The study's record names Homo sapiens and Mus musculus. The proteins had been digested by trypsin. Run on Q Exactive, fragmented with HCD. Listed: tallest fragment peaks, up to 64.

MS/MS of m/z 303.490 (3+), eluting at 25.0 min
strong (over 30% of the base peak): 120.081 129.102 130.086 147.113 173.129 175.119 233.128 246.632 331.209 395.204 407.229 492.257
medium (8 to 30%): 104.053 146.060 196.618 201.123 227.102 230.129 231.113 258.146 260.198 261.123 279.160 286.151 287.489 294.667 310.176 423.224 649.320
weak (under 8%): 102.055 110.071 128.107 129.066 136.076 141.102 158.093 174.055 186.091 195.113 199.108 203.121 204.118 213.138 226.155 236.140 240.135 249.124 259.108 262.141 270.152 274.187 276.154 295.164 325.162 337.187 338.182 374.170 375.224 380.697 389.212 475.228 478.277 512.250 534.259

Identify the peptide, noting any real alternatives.
MKPEFEK (0.99)

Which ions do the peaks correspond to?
[(102.055, "imm(E)"), (104.053, "imm(M)"), (120.081, "imm(F)"), (129.102, "y1-18"), (130.086, "y1-17"), (147.113, "y1"), (258.146, "y2-18"), (276.154, "y2"), (325.162, "y5(2+)"), (374.170, "internal PEF"), (380.697, "y6-17(2+)"), (389.212, "y6(2+)"), (423.224, "y3"), (534.259, "y4-18"), (649.320, "y5")]